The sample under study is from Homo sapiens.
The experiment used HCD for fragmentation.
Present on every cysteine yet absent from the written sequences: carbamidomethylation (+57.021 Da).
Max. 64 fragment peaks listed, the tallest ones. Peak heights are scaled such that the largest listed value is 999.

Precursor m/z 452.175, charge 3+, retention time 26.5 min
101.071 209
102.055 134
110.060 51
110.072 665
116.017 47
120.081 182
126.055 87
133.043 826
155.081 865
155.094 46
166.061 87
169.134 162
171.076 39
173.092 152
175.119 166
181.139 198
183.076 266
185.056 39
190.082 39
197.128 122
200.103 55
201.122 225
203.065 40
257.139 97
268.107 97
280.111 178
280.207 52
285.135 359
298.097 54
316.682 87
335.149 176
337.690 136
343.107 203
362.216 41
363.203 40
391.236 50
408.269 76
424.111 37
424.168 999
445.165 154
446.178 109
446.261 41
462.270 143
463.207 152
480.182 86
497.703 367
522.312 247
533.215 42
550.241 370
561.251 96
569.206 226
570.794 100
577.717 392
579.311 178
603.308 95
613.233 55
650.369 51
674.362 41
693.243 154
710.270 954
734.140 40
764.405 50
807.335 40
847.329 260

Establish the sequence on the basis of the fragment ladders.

The neutral mass is 1353.503 Da for the 3+ precursor at m/z 452.175.

y series, C-terminal residue first, counted from water plus a proton (19.018):
y1 175.119: +156.101 = R
y2 335.149: +160.030 = C(+57.02)
y3 463.207: +128.058 = Q
y4 550.241: +87.034 = S
y5 710.270: +160.029 = C(+57.02)
y6 847.329: +137.059 = H
Interval from the last y ion to the full peptide (MH+): 507.18 = unidentified residues

These singly charged ions give only part of the sequence: [507.18 Da]HCSQCR.

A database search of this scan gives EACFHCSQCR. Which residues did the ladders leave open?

507.18: EAC[Carbamidomethyl]F, 507.179 by calculation
Calculated mass 1353.501 Da; observed 1353.503 Da.

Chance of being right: 0.99
What each peak is: 101.071 = imm. Q, 102.055 = a1, 110.072 = imm. H, 120.081 = imm. F, 133.043 = imm. C(cam), 173.092 = a2, 175.119 = y1, 183.076 = b2-H2O, 257.139 = int(FH-CO), 285.135 = int(FH), 298.097 = int(HC), 335.149 = y2, 343.107 = b3-H2O, 424.168 = y6^2, 445.165 = int(CFH), 463.207 = y3, 497.703 = y7^2, 533.215 = y4-NH3, 550.241 = y4, 569.206 = y8-NH3^2, 577.717 = y8^2, 613.233 = y9^2, 693.243 = y5-NH3, 710.270 = y5, 847.329 = y6